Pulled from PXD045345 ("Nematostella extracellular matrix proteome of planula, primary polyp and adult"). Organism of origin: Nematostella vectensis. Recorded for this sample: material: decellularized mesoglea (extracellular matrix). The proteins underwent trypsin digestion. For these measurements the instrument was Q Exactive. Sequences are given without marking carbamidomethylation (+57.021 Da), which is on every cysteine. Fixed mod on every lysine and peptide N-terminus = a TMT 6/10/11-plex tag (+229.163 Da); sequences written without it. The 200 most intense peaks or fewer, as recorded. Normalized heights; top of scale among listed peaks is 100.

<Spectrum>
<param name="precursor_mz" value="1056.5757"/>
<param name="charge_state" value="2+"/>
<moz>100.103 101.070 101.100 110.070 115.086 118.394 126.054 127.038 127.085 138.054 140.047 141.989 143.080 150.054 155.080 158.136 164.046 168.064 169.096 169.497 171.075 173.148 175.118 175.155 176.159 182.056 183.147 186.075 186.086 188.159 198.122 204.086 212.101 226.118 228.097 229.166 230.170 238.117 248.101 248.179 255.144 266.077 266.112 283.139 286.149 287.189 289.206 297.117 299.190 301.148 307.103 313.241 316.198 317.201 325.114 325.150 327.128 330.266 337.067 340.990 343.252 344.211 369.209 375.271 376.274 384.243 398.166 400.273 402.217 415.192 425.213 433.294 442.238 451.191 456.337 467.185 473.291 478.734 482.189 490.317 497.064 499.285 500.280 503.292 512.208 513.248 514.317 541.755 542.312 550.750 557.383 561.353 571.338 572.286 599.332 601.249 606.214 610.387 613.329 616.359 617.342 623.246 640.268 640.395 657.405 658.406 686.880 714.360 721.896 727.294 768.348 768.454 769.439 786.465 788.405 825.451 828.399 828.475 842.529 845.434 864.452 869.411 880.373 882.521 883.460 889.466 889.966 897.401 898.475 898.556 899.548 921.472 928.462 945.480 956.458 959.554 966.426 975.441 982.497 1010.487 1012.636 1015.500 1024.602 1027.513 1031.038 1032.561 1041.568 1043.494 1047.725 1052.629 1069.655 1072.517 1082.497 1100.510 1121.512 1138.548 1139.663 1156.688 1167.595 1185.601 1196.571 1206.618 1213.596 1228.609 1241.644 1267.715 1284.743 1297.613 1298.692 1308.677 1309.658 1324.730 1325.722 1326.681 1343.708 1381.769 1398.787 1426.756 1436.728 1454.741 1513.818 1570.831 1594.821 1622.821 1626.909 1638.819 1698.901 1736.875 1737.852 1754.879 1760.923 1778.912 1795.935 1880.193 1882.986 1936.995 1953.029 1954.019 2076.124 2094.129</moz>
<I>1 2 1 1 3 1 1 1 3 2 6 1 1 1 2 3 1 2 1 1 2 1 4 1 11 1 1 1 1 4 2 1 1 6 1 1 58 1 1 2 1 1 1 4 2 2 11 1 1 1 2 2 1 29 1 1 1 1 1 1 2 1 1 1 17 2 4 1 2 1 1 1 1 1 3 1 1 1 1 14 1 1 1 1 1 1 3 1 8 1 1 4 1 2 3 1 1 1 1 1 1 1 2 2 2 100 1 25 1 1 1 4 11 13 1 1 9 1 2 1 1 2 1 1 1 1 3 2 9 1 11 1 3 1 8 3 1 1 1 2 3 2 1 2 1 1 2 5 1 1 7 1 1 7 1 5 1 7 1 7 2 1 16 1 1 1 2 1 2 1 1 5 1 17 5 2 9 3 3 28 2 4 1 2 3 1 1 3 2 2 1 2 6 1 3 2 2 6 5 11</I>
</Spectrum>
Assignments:
mz,ion
376.274,y1
490.317,y2
561.353,y3
658.406,y4
786.465,y5
899.548,y6
1012.636,y7
1069.655,y8
1156.688,y9
1284.743,y10
1398.787,y11
1513.818,y12
1570.831,y13
1698.901,y14
1795.935,y15
898.475,y15(2+)
317.201,b1
542.312,b3
599.332,b4
714.360,b5
828.399,b6
956.458,b7
1043.494,b8
1100.510,b9
1213.596,b10
1326.681,b11
1454.741,b12
1622.821,b14
1736.875,b15
473.291,y2-NH3
640.395,y4-H2O
769.439,y5-NH3
882.521,y6-NH3
1052.629,y8-NH3
1139.663,y9-NH3
1267.715,y10-NH3
1381.769,y11-NH3
1778.912,y15-NH3
889.466,y15-H2O(2+)
889.966,y15-NH3(2+)
1082.497,b9-H2O
1196.571,b10-NH3
1308.677,b11-H2O
1309.658,b11-NH3
1436.728,b12-H2O
289.206,a1
514.317,a3
571.338,a4
928.462,a7
1015.500,a8
1072.517,a9
1185.601,a10
1298.692,a11
169.096,int. PA
186.086,int. QG
198.122,int. PQ-CO
226.118,int. PQ
283.139,int. PQG
398.166,int. PQGD
512.208,int. PQGDN
640.268,int. PQGDNQ
101.070,imm(Q)
230.170,cleaved tag
Putative peptide: SPQGDNQSGLLQPANK, probability 99%
Calculated monoisotopic mass: 2111.1377 Da
Precursor mass error: -0.4 ppm
Bond coverage: 15 of 15
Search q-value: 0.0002
Species: Nematostella vectensis
Order not fixed by the main ion series: none